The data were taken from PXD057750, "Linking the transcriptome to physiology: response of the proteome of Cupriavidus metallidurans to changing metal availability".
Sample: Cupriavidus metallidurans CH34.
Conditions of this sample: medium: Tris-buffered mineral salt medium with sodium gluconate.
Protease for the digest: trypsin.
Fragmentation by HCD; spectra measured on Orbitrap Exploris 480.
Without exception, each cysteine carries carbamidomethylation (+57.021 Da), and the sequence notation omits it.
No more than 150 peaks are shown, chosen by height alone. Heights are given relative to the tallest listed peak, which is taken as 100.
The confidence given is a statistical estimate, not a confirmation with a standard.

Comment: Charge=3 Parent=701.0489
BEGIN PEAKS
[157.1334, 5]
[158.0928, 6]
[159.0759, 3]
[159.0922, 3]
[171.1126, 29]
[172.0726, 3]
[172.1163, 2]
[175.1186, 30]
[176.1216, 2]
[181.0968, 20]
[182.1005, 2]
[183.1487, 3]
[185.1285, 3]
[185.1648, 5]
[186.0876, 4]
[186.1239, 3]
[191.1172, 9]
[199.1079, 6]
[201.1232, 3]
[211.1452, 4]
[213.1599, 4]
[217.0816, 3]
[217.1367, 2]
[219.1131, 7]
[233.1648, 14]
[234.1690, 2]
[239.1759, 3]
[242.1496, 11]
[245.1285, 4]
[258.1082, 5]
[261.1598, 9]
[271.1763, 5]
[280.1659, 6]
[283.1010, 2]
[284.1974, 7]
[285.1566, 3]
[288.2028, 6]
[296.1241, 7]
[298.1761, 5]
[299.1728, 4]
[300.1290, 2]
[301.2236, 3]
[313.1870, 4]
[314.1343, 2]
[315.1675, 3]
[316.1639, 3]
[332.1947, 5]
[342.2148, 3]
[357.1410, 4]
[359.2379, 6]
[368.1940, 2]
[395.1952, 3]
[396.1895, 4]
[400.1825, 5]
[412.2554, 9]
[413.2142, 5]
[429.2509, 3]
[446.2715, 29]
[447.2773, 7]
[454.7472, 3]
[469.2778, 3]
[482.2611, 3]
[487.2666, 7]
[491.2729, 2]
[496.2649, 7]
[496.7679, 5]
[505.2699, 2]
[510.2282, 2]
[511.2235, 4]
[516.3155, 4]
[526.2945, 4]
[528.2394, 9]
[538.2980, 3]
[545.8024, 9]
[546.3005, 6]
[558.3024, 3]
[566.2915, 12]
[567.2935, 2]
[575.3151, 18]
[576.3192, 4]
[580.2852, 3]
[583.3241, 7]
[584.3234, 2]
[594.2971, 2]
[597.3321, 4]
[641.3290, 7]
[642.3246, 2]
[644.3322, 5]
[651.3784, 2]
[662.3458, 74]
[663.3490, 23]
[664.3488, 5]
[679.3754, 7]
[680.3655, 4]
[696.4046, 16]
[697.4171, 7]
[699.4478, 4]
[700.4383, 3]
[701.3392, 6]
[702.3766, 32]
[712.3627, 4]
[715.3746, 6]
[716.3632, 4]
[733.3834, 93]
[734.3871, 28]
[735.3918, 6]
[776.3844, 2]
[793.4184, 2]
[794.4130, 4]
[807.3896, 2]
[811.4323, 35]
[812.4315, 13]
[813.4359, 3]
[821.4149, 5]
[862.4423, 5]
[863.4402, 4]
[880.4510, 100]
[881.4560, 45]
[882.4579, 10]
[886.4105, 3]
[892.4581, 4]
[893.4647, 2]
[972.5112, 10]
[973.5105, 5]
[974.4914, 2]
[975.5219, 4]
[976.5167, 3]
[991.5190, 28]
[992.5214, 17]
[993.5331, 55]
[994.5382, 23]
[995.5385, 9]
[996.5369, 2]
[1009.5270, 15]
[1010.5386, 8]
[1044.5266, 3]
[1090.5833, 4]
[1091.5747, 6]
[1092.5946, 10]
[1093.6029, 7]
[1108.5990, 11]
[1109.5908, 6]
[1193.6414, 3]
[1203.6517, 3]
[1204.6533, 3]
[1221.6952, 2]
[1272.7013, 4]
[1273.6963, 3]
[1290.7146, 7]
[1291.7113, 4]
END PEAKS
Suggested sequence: VALQGNIDPTVLFASESAIR 99%
Modified residues: none
Precursor mass error: +1.6 ppm
Explained intensity: 81%
Bond coverage: 18 of 19
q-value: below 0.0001
Protein match: Uroporphyrinogen decarboxylase (hemE, Q1LHL3)
Position in protein: 289-308
Observed mass: 2100.125 Da
Identified fragments:
| m/z | ion |
|---|---|
| 175.12 | y1 |
| 288.20 | y2 |
| 359.24 | y3 |
| 446.27 | y4 |
| 575.32 | y5 |
| 662.35 | y6 |
| 733.38 | y7 |
| 880.45 | y8 |
| 993.53 | y9 |
| 1092.59 | y10 |
| 1193.64 | y11 |
| 597.33 | y11^2 |
| 1290.71 | y12 |
| 171.11 | b2 |
| 284.20 | b3 |
| 412.26 | b4 |
| 469.28 | b5 |
| 583.32 | b6 |
| 696.40 | b7 |
| 811.43 | b8 |
| 1009.53 | b10 |
| 1108.60 | b11 |
| 1221.70 | b12 |
| 158.09 | y1-NH3 |
| 271.18 | y2-NH3 |
| 342.21 | y3-NH3 |
| 429.25 | y4-NH3 |
| 644.33 | y6-H2O |
| 715.37 | y7-H2O |
| 716.36 | y7-NH3 |
| 862.44 | y8-H2O |
| 975.52 | y9-H2O |
| 538.30 | y10-NH3^2 |
| 1272.70 | y12-H2O |
| 566.29 | b6-NH3 |
| 679.38 | b7-NH3 |
| 793.42 | b8-H2O |
| 794.41 | b8-NH3 |
| 991.52 | b10-H2O |
| 1090.58 | b11-H2O |
| 1091.57 | b11-NH3 |
| 1204.65 | b12-NH3 |
| 157.13 | int. AL-CO |
| 159.08 | int. AS |
| 172.07 | int. GN |
| 181.10 | int. PT-H2O |
| 185.13 | int. AL |
| 185.16 | int. VL-CO |
| 186.09 | int. QG |
| 191.12 | int. FA-CO |
| 199.11 | int. PT |
| 201.12 | int. TV |
| 213.16 | int. VL |
| 217.08 | int. SE |
| 219.11 | int. FA |
| 233.16 | int. LF-CO |
| 242.15 | int. LQ |
| 261.16 | int. LF |
| 280.17 | int. PTV-H2O |
| 285.16 | int. GNI |
| 296.12 | int. DPT-H2O |
| 298.18 | int. PTV |
| 299.17 | int. LQG |
| 300.13 | int. QGN |
| 313.19 | int. ALQ |
| 314.13 | int. DPT |
| 332.19 | int. LFA |
| 400.18 | int. GNID |
| 413.21 | int. LQGN |
| 172.12 | b2 isotope |
| 176.12 | y1 isotope |
| 182.10 | int. PT-H2O isotope |
| 234.17 | int. LF-CO isotope |
| 447.28 | y4 isotope |
| 567.29 | b6-NH3 isotope |
| 576.32 | y5 isotope |
| 584.32 | b6 isotope |
| 663.35 | y6 isotope |
| 664.35 | y6 2nd isotope |
| 734.39 | y7 isotope |
| 735.39 | y7 2nd isotope |
| 812.43 | b8 isotope |
| 813.44 | b8 2nd isotope |
| 863.44 | y8-H2O isotope |
| 881.46 | y8 isotope |
| 882.46 | y8 2nd isotope |
| 976.52 | y9-H2O isotope |
| 992.52 | b10-H2O isotope |
| 994.54 | y9 isotope |
| 995.54 | y9 2nd isotope |
| 996.54 | y9 3rd isotope |
| 1010.54 | b10 isotope |
| 1093.60 | y10 isotope |
| 1273.70 | y12-H2O isotope |
| 1291.71 | y12 isotope |